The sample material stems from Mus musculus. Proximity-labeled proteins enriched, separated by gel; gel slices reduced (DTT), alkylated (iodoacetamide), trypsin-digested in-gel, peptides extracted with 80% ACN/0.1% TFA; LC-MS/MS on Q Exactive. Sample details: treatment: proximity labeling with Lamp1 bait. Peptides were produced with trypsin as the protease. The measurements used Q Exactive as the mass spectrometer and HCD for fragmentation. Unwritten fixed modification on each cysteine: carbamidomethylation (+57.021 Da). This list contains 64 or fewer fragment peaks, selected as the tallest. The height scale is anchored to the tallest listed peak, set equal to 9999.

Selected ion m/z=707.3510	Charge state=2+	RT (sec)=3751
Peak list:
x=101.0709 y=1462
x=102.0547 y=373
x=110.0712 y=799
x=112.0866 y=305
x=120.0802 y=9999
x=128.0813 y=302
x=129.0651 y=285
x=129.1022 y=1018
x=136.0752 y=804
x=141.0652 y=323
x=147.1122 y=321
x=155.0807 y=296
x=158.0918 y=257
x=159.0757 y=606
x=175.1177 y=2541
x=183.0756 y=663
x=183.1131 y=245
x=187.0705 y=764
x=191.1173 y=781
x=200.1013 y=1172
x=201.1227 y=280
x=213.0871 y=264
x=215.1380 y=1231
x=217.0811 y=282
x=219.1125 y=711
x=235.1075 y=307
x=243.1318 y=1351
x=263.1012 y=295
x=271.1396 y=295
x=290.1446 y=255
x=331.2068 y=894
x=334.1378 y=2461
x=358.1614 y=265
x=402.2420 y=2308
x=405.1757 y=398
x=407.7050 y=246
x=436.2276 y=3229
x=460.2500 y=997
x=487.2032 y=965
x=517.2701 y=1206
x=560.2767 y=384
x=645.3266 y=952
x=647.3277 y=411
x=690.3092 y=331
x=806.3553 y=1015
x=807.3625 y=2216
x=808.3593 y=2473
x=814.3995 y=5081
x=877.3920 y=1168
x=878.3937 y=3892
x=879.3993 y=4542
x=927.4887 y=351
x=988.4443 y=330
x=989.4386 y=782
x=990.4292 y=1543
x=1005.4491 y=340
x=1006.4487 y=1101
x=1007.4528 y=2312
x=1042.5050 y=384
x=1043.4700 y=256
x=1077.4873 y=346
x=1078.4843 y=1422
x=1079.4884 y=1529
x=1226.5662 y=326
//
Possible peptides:
  LEEDLPQEPTSR (90%)
Mods: none | Chemical formula: C59H96N16O24 | Theoretical neutral mass: 1412.6783 Da | Precursor mass error: +6.4 ppm | Share of listed intensity explained: 24% | Backbone bonds with an ion: 6 of 11 | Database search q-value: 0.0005 | Source protein: Alpha-adducin (Add1, Q9QYC0) | Location: 618-629 | Protein's organism: Mus musculus | Observed mass: 1412.687 Da | Residues whose order the peaks leave open: L1-E2, P6-E8, P9-S11
Matched peaks:
m/z 101.07: imm Q
m/z 102.05: imm E
m/z 112.09: imm R-NH3
m/z 158.09: y1-NH3
m/z 175.12: y1
m/z 215.14: a2
m/z 243.13: b2
m/z 358.16: internal EDL
m/z 407.71: y7++
m/z 460.25: y4
m/z 487.20: b4
m/z 808.36: b7-NH3
m/z 814.40: y7
m/z 927.49: y8
m/z 1042.51: y9